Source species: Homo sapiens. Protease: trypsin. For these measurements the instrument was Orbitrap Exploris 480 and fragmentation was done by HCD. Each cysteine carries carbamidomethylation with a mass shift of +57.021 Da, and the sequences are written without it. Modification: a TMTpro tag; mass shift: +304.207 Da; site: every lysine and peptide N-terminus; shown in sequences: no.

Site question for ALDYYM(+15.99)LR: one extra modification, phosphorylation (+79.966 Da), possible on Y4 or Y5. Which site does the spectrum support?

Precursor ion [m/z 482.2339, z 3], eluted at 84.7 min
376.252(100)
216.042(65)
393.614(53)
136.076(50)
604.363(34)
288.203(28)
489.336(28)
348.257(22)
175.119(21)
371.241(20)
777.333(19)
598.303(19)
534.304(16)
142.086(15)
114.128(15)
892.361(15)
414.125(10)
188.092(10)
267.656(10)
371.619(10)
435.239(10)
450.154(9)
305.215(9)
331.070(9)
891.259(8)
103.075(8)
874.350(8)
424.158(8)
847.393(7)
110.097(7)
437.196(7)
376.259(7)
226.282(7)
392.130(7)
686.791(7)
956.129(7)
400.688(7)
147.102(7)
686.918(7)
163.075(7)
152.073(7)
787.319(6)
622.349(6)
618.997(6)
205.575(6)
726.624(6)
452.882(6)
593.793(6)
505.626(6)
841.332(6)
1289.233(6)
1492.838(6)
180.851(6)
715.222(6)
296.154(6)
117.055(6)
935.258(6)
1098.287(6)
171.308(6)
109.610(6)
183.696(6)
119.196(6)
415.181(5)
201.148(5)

ALDY(+79.97)YM(+15.99)LR, with Y4 as the site. Y4 accounts for y4 at 598.303 and b4 at 847.393, which Y5 cannot do.

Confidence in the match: 99%
Peak assignments: 376.252 (b1), 216.042 (immonium Y(ph)), 136.076 (immonium Y), 604.363 (b3), 288.203 (y2), 489.336 (b2), 348.257 (a1), 175.119 (y1), 371.241 (y3-CH4SO), 777.333 (y5-CH4SO), 598.303 (y4), 534.304 (y4-CH4SO), 892.361 (y6-CH4SO), 435.239 (y3), 305.215 (cleaved tag), 847.393 (b4), 841.332 (y5)